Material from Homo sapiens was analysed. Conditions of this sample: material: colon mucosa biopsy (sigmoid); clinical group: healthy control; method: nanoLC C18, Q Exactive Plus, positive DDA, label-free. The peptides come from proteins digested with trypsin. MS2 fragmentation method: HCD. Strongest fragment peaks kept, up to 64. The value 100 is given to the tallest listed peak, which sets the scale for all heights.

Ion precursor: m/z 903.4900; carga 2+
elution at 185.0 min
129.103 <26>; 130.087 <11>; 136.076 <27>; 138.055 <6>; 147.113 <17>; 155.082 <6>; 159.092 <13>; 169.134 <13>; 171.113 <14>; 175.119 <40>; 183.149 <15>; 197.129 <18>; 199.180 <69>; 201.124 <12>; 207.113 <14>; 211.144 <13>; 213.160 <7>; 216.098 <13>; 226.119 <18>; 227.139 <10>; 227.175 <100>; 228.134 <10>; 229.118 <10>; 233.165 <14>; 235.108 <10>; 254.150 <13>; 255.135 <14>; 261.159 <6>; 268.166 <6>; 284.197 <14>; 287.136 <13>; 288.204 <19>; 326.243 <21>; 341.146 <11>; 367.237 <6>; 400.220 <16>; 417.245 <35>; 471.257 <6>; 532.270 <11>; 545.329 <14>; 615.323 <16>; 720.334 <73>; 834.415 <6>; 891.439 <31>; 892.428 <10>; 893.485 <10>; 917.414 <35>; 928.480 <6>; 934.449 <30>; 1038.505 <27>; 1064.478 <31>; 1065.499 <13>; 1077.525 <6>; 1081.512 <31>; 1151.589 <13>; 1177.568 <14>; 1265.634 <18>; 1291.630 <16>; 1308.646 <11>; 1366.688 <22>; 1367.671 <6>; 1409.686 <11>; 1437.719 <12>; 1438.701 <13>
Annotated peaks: 175.119 y1; 417.245 y3; 532.270 y4; 720.334 y6; 934.449 y8; 1081.512 y9; 1308.646 y11; 1409.686 y12; 227.175 b2; 326.243 b3; 287.136 y2-NH3; 400.220 y3-NH3; 917.414 y8-NH3; 1064.478 y9-NH3; 1177.568 y10-NH3; 199.180 a2; 171.113 int VA; 201.124 int DI-CO; 213.160 int LV; 216.098 int TN; 228.134 int NL; 229.118 int DI; 233.165 int LF-CO; 261.159 int LF; 284.197 int LVA
Peptide: ILVATNLFGR[Deamidated]GMDIER
How sure: 0.75
Next best: ILVATN[Deamidated]LFGRGMDIER [0.10]; ILVATNLFGRGMDIER selected as M+1 [0.05]
Neutral mass: 1804.965 Da